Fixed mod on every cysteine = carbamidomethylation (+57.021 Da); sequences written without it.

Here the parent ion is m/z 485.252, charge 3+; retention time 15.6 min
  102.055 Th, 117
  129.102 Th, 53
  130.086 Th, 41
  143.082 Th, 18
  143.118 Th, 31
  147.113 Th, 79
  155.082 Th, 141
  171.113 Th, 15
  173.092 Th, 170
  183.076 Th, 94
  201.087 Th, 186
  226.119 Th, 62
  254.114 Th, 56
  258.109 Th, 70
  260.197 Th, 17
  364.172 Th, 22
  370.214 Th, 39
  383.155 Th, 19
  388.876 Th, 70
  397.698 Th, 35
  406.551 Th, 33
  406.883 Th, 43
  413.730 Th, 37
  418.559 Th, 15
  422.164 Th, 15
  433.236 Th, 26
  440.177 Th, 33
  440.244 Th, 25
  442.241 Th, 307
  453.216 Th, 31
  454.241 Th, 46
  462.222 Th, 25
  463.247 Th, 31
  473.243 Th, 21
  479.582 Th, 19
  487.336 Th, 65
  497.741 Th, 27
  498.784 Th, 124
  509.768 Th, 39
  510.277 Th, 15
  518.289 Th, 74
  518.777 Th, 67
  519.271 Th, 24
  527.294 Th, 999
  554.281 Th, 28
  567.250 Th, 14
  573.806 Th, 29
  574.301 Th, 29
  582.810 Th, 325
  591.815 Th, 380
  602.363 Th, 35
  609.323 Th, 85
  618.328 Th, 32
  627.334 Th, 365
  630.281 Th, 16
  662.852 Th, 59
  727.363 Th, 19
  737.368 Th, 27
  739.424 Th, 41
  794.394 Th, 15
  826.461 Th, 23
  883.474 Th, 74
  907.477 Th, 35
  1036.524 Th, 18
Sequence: EAAEGLGSHDRAIK
Probability: 0.99
Alternative assignments: none
PTMs: none | Share of listed intensity explained: 81% | Residues the ladder does not order: R11-A12
Interpreted peaks:
  102.055 Th, 117 (a1)
  129.102 Th, 53 (y1-18)
  130.086 Th, 41 (y1-17)
  143.082 Th, 18 (int AA)
  143.118 Th, 31 (int GL-28)
  147.113 Th, 79 (y1)
  155.082 Th, 141 (?)
  171.113 Th, 15 (int GL)
  173.092 Th, 170 (a2)
  183.076 Th, 94 (b2-18)
  201.087 Th, 186 (b2)
  226.119 Th, 62 (?)
  254.114 Th, 56 (b3-18)
  258.109 Th, 70 (int AEG)
  260.197 Th, 17 (y2)
  364.172 Th, 22 (?)
  370.214 Th, 39 (y6(2+))
  383.155 Th, 19 (b4-18)
  388.876 Th, 70 (?)
  397.698 Th, 35 (?)
  406.551 Th, 33 (?)
  406.883 Th, 43 (?)
  413.730 Th, 37 (y7(2+))
  418.559 Th, 15 (y12(3+))
  422.164 Th, 15 (?)
  433.236 Th, 26 (y8-18(2+))
  440.177 Th, 33 (b5-18)
  440.244 Th, 25 (?)
  442.241 Th, 307 (y8(2+))
  453.216 Th, 31 (?)
  454.241 Th, 46 (?)
  462.222 Th, 25 (?)
  463.247 Th, 31 (?)
  473.243 Th, 21 (?)
  479.582 Th, 19 (?)
  487.336 Th, 65 (y4)
  497.741 Th, 27 (?)
  498.784 Th, 124 (y9(2+))
  509.768 Th, 39 (?)
  510.277 Th, 15 (?)
  518.289 Th, 74 (y10-18(2+))
  518.777 Th, 67 (y10-17(2+))
  519.271 Th, 24 (y10-17(2+) iso1)
  527.294 Th, 999 (y10(2+))
  554.281 Th, 28 (?)
  567.250 Th, 14 (?)
  573.806 Th, 29 (?)
  574.301 Th, 29 (?)
  582.810 Th, 325 (y11-18(2+))
  591.815 Th, 380 (y11(2+))
  602.363 Th, 35 (y5)
  609.323 Th, 85 (?)
  618.328 Th, 32 (y12-18(2+))
  627.334 Th, 365 (y12(2+))
  630.281 Th, 16 (?)
  662.852 Th, 59 (y13(2+))
  727.363 Th, 19 (parent(2+))
  737.368 Th, 27 (?)
  739.424 Th, 41 (y6)
  794.394 Th, 15 (?)
  826.461 Th, 23 (y7)
  883.474 Th, 74 (y8)
  907.477 Th, 35 (?)
  1036.524 Th, 18 (?)

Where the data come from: Sample conditions: run type: standard; material: synthetic tryptic peptide pool. Instrument: Orbitrap Fusion ETD; fragmentation: HCD. Source: synthetic peptides.